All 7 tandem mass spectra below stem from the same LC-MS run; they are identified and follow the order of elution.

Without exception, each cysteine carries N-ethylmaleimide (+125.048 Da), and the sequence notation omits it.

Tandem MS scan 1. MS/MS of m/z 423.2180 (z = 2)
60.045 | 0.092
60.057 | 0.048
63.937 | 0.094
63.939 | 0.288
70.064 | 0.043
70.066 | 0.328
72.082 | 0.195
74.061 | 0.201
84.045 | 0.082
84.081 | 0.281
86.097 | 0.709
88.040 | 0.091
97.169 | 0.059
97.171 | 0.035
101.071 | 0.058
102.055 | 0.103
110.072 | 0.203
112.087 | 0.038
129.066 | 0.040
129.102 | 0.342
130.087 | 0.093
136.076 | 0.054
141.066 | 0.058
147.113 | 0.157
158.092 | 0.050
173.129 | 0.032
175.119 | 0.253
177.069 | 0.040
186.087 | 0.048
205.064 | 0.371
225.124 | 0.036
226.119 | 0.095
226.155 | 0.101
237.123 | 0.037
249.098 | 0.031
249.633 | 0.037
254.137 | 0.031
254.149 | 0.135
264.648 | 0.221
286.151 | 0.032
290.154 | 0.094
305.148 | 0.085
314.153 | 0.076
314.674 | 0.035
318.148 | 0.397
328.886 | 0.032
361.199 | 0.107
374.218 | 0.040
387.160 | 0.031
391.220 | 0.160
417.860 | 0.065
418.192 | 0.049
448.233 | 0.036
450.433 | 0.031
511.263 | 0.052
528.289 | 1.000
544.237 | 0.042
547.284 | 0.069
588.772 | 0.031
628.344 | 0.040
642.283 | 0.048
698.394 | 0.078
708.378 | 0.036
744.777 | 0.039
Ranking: {"M[Oxidation]GLPQQR": "90%"}
Precursor error: -1.3 ppm
Bond coverage: 4 of 6
Explained peaks: 70.066 is P immonium, 84.045 is Q-NH3 immonium, 86.097 is L/I immonium, 101.071 is Q immonium, 112.087 is R-NH3 immonium, 141.066 is b2-CH4SO, 158.092 is y1-NH3, 175.119 is y1, 177.069 is a2, 205.064 is b2, 226.119 is int PQ, 254.149 is b3-CH4SO, 264.648 is y4++, 286.151 is y2-NH3, 290.154 is a3, 318.148 is b3, 391.220 is precursor-CH4SO++, 511.263 is y4-NH3, 528.289 is y4, 698.394 is y6

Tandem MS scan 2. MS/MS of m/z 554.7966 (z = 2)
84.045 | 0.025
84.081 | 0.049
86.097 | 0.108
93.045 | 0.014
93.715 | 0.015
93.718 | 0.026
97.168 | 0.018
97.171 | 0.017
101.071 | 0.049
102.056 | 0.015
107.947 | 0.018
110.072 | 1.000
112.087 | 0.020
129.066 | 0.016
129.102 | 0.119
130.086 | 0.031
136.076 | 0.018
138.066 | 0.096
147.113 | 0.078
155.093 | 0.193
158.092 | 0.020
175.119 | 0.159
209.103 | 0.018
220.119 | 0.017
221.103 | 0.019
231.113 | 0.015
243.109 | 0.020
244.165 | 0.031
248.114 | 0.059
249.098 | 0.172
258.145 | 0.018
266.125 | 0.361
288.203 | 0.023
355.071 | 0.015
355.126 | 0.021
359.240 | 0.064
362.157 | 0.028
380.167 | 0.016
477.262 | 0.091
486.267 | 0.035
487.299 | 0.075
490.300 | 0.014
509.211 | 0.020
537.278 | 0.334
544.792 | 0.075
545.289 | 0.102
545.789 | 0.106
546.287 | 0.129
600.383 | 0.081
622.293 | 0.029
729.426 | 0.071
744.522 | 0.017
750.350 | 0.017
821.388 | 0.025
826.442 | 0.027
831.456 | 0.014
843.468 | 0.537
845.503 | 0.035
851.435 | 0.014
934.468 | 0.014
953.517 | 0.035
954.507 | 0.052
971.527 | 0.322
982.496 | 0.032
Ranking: {"HQNEIQAIR": "99%"}
Precursor error: +0.1 ppm
Bond coverage: 8 of 8
Explained peaks: 84.045 is E-H2O immonium, 86.097 is L/I immonium, 101.071 is Q immonium, 102.056 is E immonium, 110.072 is H immonium, 112.087 is R-NH3 immonium, 158.092 is y1-NH3, 175.119 is y1, 243.109 is int QN, 248.114 is b2-H2O, 249.098 is b2-NH3, 266.125 is b2, 288.203 is y2, 359.240 is y3, 362.157 is b3-H2O, 380.167 is b3, 477.262 is y8-H2O++, 486.267 is y8++, 487.299 is y4, 509.211 is b4, 545.789 is precursor-H2O++, 546.287 is precursor-NH3++, 600.383 is y5, 622.293 is b5, 729.426 is y6, 750.350 is b6, 821.388 is b7, 826.442 is y7-NH3, 843.468 is y7, 934.468 is b8, 953.517 is y8-H2O, 954.507 is y8-NH3, 971.527 is y8

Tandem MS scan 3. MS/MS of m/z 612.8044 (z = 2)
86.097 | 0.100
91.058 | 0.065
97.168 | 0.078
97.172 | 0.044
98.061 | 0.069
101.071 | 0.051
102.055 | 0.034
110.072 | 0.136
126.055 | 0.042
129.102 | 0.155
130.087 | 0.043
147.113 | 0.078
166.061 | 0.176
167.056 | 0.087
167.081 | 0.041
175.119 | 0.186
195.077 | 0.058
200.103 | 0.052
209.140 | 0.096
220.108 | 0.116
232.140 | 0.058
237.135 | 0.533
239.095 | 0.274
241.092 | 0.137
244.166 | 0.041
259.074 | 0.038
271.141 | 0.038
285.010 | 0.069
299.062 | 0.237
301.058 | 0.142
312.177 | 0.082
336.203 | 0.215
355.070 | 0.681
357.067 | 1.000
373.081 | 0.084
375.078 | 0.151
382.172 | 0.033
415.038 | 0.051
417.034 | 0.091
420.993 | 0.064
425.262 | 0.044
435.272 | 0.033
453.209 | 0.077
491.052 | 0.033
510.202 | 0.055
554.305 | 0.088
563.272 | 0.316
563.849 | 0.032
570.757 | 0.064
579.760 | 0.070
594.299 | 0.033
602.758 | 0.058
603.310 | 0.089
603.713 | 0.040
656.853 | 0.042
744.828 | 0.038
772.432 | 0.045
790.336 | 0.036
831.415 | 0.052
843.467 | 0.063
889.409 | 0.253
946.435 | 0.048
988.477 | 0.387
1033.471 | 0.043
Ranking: {"VHVVEQCTGK": "99%"}
Precursor error: -2.1 ppm
Bond coverage: 5 of 9
Explained peaks: 101.071 is Q immonium, 102.055 is E immonium, 110.072 is H immonium, 129.102 is y1-H2O, 130.087 is y1-NH3, 147.113 is y1, 209.140 is a2, 237.135 is b2, 336.203 is b3, 435.272 is b4, 563.272 is y9++, 790.336 is y6, 889.409 is y7, 988.477 is y8

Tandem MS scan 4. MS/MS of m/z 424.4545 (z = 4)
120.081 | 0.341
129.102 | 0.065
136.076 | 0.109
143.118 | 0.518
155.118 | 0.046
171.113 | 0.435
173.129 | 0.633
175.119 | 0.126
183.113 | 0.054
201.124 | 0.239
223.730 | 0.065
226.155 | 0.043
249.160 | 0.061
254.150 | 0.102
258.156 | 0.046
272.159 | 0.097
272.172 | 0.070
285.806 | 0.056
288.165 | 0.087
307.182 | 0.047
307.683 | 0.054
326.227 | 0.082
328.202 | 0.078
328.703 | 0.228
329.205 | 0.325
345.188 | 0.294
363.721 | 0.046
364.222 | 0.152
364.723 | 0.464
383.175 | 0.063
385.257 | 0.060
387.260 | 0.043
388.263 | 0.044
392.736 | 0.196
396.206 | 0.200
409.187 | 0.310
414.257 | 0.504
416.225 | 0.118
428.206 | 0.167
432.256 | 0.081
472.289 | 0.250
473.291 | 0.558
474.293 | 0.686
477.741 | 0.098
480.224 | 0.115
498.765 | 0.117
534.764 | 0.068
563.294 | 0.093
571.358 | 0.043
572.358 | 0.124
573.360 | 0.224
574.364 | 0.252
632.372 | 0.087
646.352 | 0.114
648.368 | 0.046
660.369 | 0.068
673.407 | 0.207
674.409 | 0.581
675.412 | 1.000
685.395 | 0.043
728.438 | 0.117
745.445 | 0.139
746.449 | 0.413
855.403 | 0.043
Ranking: {"HKEVDVM[Oxidation]VNFASM[Oxidation]R": "90%"}
Precursor error: -1.6 ppm
Bond coverage: 6 of 13
Explained peaks: 120.081 is F immonium, 175.119 is y1, 258.156 is y2-CH4SO, 285.806 is b7+++, 345.188 is y3-CH4SO, 409.187 is y3, 416.225 is y4-CH4SO, 428.206 is b7++, 477.741 is b8++, 480.224 is y4, 534.764 is b9++, 563.294 is y5-CH4SO, 855.403 is b7

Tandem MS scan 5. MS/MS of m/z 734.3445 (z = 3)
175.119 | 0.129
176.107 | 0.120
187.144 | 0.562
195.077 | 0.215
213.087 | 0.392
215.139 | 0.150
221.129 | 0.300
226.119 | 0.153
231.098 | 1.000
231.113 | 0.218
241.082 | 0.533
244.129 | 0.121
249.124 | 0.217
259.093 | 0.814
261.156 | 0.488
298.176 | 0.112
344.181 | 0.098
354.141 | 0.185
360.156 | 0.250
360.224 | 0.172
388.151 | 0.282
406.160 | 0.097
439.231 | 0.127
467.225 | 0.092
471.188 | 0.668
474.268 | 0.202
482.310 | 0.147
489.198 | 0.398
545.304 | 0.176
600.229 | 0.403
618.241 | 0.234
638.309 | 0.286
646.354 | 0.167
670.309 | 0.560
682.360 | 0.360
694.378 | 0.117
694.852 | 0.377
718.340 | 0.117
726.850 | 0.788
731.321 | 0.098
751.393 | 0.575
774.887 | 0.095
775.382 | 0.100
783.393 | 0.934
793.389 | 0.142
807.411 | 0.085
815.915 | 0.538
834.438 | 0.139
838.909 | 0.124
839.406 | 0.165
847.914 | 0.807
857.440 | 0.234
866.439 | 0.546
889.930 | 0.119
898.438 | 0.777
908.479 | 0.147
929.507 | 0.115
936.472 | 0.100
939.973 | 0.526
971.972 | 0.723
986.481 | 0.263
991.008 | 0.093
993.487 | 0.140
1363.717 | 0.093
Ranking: {"EEFTELLRDQM[Oxidation]M[Oxidation]TANVNK": "99%"}
Precursor error: -1.1 ppm
Bond coverage: 12 of 17
Explained peaks: 221.129 is int FT-CO, 231.098 is a2, 231.113 is int FT-H2O, 241.082 is b2-H2O, 244.129 is y2-NH3, 249.124 is int FT, 259.093 is b2, 261.156 is y2, 344.181 is int TEL, 360.224 is y3, 388.151 is b3-H2O, 406.160 is b3, 474.268 is y4, 489.198 is b4-H2O, 545.304 is y5, 618.241 is b5-H2O, 638.309 is y11-CH4SO++, 646.354 is y6, 670.309 is y11++, 694.852 is y12-CH4SO++, 718.340 is y12-NH3++, 726.850 is y12++, 731.321 is b6-H2O, 751.393 is y13-CH4SO++, 774.887 is y13-NH3++, 775.382 is y7-H2O, 783.393 is y13++, 793.389 is y7, 815.915 is y14-CH4SO++, 838.909 is y14-H2O++, 839.406 is y14-NH3++, 847.914 is y14++, 866.439 is y15-CH4SO++, 889.930 is y15-NH3++, 898.438 is y15++, 939.973 is y16-CH4SO++, 971.972 is y16++

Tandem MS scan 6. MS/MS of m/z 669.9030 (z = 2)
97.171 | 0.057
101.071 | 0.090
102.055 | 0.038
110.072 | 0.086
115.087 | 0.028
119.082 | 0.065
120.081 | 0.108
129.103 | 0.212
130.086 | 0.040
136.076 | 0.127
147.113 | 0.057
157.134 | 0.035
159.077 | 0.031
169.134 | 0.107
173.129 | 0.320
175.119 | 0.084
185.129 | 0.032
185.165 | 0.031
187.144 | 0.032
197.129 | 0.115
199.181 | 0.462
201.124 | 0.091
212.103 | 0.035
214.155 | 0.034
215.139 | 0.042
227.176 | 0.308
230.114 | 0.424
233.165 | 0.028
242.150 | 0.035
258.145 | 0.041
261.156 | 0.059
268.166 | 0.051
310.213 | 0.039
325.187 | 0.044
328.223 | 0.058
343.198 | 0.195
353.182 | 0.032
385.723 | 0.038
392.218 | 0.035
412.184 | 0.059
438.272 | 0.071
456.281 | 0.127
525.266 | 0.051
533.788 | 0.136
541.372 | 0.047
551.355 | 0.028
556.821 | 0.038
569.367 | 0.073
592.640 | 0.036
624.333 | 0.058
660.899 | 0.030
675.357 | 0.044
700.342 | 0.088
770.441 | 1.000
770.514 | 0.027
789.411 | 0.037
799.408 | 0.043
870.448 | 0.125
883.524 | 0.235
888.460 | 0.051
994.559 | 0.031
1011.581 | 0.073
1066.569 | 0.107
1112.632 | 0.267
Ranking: {"LITQLPANELVK": "90%"}
Precursor error: -0.3 ppm
Bond coverage: 5 of 11
Explained peaks: 101.071 is Q immonium, 102.055 is E immonium, 129.103 is y1-H2O, 130.086 is y1-NH3, 147.113 is y1, 187.144 is int IT-CO, 197.129 is int IT-H2O, 199.181 is a2, 212.103 is int TQ-H2O, 214.155 is int QL-CO, 215.139 is int IT, 227.176 is b2, 230.114 is int TQ, 242.150 is int QL, 310.213 is b3-H2O, 325.187 is int ITQ-H2O, 328.223 is b3, 343.198 is int ITQ, 385.723 is y7++, 412.184 is int PANE, 438.272 is b4-H2O, 456.281 is b4, 525.266 is int PANEL, 541.372 is a5, 551.355 is b5-H2O, 556.821 is y10++, 569.367 is b5, 624.333 is int PANELV, 660.899 is precursor-H2O++, 770.441 is y7, 883.524 is y8, 994.559 is y9-NH3, 1011.581 is y9, 1112.632 is y10

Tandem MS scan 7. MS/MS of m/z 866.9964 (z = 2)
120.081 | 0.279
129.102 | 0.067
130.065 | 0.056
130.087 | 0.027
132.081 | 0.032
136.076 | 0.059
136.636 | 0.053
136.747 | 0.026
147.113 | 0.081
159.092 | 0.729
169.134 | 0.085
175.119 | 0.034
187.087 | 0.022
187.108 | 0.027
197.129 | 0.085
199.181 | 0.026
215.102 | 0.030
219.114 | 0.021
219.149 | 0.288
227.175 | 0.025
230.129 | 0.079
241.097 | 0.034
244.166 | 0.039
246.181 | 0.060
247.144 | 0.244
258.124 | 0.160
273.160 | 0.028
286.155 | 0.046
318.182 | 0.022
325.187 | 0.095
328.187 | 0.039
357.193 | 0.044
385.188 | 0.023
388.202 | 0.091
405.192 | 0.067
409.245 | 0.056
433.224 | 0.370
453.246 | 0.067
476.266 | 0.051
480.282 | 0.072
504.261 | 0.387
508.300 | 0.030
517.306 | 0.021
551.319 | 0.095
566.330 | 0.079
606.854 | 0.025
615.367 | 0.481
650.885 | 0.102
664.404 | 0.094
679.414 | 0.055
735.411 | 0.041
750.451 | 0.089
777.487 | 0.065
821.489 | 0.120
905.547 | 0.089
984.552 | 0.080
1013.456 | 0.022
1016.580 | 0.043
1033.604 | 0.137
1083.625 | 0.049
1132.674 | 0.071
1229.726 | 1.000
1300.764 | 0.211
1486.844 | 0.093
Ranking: {"FVWAPVQQLLAAYVK": "99%"}
Precursor error: +4.1 ppm
Bond coverage: 13 of 14
Explained peaks: 120.081 is F immonium, 129.102 is y1-H2O, 130.087 is y1-NH3, 136.076 is Y immonium, 147.113 is y1, 159.092 is W immonium, 169.134 is int PV-CO, 197.129 is int PV, 199.181 is int LL-CO, 219.149 is a2, 227.175 is int LL, 230.129 is int WA-CO, 246.181 is y2, 247.144 is b2, 258.124 is int WA, 286.155 is int VW, 325.187 is int PVQ, 357.193 is int VWA, 409.245 is y3, 433.224 is b3, 453.246 is int PVQQ, 476.266 is a4, 480.282 is y4, 504.261 is b4, 517.306 is y9++, 551.319 is y5, 566.330 is int PVQQL, 606.854 is y11-NH3++, 615.367 is y11++, 650.885 is y12++, 664.404 is y6, 679.414 is int PVQQLL, 735.411 is y13-NH3++, 777.487 is y7, 905.547 is y8, 1016.580 is y9-NH3, 1033.604 is y9, 1132.674 is y10, 1229.726 is y11, 1300.764 is y12, 1486.844 is y13

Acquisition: The specimen is from Drosophila melanogaster. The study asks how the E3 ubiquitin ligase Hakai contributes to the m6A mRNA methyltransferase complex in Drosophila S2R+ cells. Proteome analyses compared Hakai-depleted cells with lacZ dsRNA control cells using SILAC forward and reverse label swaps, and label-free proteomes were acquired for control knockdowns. The sample: strain: S2R+; material: cells; genotype: control knockdown (lacZ dsRNA). Digested with trypsin. Instrument: Q Exactive Plus, HCD.